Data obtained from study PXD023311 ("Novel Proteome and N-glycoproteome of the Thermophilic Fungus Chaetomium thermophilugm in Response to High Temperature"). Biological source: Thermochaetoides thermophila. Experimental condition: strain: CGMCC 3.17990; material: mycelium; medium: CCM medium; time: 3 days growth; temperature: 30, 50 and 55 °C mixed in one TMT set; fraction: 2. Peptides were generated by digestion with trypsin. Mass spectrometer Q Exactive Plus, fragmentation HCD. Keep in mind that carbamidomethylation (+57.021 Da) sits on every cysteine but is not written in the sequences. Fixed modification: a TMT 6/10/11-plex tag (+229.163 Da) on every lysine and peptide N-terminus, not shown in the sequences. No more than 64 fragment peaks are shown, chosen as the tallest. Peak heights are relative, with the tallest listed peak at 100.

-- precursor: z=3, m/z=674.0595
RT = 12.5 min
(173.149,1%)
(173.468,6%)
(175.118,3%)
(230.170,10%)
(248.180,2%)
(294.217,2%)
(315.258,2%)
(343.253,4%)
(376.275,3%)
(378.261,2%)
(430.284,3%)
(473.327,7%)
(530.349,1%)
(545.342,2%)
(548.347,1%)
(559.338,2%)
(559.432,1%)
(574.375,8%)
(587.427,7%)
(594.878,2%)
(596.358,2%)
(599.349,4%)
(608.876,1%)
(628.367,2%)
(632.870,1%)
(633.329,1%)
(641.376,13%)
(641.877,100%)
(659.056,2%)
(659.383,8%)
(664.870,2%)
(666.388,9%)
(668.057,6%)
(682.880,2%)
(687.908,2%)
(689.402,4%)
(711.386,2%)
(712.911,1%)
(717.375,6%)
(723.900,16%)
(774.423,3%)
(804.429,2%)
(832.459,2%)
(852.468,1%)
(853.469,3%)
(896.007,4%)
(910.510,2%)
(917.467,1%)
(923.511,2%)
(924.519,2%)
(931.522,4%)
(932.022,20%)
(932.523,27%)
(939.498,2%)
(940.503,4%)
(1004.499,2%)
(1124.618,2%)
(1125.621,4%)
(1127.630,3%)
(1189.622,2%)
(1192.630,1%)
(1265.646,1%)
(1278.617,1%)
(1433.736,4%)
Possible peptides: not identified
Neutral mass: 2019.157 Da